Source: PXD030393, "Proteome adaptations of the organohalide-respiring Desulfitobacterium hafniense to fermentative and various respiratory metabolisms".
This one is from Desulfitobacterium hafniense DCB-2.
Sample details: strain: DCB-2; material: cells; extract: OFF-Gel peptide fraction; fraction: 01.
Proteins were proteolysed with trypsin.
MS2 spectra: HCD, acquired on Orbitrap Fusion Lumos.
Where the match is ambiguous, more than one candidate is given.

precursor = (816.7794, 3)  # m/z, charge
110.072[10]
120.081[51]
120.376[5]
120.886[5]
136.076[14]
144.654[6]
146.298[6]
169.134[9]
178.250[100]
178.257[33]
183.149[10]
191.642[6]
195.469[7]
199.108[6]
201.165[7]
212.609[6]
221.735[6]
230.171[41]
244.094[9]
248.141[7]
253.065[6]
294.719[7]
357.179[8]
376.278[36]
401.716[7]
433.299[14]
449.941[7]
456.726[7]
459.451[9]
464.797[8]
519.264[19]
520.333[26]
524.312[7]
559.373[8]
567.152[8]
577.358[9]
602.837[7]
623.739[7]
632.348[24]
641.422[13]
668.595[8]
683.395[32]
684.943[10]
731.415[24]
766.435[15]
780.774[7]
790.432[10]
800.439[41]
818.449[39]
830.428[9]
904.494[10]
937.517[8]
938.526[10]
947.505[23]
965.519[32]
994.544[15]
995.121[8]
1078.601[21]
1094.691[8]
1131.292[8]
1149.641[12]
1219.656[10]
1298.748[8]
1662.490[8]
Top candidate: [+229.1629]-DSSLVSFIALQDLM[+15.9949]YSGK[+229.1629]
Match confidence: 0.99
Molecular formula: C104[13C]8H180N22[15N]2O34S
Monoisotopic mass: 2447.3024 Da
Precursor error: +5.7 ppm
From protein: Polar amino acid ABC transporter, inner membrane subunit (Dhaf_4751, B8FYZ4)
Species: Desulfitobacterium hafniense
Precursor neutral mass: 2447.316 Da
Order taken from the database: D1-S3, L10-L13
Annotated peaks:
120.08 imm. F
136.08 imm. Y
230.17 tag ion
244.09 int QD
357.18 int LQD
376.28 y1
433.30 y2
519.26 b3
520.33 y3
632.35 b4
683.40 y4
731.42 b5
766.44 y5-64
800.44 b6-18
818.45 b6
830.43 y5
937.52 a7
947.51 b7-18
965.52 b7
994.54 y7-64
1078.60 b8
1149.64 b9